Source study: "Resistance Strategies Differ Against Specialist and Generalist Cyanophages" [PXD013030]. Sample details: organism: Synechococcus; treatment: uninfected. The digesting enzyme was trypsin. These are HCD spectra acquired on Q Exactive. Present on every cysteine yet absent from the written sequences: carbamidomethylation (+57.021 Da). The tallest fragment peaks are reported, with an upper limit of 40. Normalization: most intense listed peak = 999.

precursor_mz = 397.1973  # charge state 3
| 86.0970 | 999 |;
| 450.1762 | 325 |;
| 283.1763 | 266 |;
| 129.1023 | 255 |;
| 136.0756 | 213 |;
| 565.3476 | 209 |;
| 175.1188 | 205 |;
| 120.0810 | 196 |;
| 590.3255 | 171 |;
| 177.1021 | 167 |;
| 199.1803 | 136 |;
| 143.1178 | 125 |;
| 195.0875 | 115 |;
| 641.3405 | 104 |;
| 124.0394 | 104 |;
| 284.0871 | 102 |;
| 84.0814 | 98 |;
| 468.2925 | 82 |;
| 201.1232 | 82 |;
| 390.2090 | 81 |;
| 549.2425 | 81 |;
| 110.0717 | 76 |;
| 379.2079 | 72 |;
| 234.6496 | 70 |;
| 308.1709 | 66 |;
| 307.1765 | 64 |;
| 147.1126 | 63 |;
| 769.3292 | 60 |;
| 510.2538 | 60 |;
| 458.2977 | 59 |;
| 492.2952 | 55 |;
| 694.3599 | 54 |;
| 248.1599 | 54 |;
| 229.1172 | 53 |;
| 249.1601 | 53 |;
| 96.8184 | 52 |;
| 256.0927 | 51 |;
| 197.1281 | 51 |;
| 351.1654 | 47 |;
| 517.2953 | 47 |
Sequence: IGHLGYVCDR
Reliability: 99%
Modified residues: only the fixed ones
Mass error: -0.8 ppm
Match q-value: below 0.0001
Order not shown by the fragments: I1-H3, G5-Y6, C8-D9
Peaks accounted for:
86.10 → Imm-L/I
110.07 → Imm-H
136.08 → Imm-Y
143.12 → a2
175.12 → y1
195.09 → int GH
308.17 → b3
450.18 → y3
549.24 → y4
641.34 → b6
769.33 → y6